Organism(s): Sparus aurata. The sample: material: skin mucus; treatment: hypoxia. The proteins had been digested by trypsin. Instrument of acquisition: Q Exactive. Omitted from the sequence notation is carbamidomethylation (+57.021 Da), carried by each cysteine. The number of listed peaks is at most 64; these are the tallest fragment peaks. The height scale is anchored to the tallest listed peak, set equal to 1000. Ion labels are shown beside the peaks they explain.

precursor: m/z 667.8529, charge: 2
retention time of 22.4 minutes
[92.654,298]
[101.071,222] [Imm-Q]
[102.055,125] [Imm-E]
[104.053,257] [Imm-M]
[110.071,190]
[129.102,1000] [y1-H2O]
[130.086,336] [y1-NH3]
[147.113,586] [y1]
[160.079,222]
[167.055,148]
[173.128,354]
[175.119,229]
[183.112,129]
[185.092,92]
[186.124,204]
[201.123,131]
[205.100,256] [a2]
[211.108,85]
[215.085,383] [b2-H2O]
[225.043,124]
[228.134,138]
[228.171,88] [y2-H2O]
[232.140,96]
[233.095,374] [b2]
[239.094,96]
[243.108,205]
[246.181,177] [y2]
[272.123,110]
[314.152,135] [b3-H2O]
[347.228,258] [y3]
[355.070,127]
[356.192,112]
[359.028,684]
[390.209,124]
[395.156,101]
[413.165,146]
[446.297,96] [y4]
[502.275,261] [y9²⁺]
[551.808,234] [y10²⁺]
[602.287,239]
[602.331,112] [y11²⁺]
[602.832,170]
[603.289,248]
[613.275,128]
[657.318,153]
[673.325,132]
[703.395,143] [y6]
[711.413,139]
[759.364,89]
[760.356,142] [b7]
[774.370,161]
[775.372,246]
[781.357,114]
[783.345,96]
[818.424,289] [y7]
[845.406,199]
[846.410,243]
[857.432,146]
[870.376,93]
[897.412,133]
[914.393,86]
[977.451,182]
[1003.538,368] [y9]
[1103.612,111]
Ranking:
  MTVGKDQEVTVK (99%)
Mods: none; Elemental formula: C56H99N15O20S; Mass error: +0.1 ppm; Cleavages seen: 10 of 11; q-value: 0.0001; Observed mass: 1333.691 Da; Stretches of unproven order: G4-K5